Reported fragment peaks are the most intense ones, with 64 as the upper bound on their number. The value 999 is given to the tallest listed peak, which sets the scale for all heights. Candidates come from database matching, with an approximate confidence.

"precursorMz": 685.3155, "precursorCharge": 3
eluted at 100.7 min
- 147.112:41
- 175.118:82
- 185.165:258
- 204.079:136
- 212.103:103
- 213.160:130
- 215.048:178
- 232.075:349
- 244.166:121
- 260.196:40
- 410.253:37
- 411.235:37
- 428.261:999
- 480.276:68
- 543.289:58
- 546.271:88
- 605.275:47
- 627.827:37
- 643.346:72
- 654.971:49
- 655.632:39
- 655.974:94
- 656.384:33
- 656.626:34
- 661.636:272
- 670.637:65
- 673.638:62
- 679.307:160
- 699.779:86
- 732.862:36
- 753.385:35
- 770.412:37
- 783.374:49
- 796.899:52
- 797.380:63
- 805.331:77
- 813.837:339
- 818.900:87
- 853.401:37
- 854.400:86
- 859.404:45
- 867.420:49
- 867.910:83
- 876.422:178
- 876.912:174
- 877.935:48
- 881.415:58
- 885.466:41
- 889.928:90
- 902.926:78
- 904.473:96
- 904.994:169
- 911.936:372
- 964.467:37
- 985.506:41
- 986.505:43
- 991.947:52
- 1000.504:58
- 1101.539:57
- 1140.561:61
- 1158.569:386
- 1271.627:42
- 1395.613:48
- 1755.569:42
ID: no reliable match
Observed mass: 2052.925 Da

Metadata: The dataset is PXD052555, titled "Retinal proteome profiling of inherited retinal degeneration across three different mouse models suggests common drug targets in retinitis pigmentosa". Organism of origin: Mus musculus. Frozen retinas ground in liquid nitrogen, lysed in SDC buffer, reduced with TCEP, alkylated with chloroacetamide, digested with Lys-C and trypsin, desalted on C18; label-free DDA LC-MS/MS on Q Exactive, MaxQuant/MaxLFQ quantification. Sample details: material: retina; genotype: wild type; health: healthy; time: postnatal day 38; setting: dark rearing to postnatal day 28, then cyclic light rearing for 9 days; sex: male. Proteins were digested with trypsin. Recorded with HCD fragmentation (instrument: Q Exactive).